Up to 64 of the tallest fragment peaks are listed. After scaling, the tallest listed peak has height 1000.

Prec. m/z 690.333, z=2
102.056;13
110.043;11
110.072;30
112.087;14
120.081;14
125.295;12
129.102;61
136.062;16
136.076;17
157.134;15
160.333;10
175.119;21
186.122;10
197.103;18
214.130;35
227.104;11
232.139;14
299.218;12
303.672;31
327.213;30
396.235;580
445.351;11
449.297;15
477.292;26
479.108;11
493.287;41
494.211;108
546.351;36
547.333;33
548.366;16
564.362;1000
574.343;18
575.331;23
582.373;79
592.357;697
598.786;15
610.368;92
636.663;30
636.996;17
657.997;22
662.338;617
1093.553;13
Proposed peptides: unknown
Precursor neutral mass: 1378.651 Da

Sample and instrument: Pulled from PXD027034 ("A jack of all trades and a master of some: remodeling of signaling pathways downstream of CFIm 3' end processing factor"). Sample source (organism): Homo sapiens. Sample details: material: cultured cells (cell line). The measurements were made on Q Exactive HF.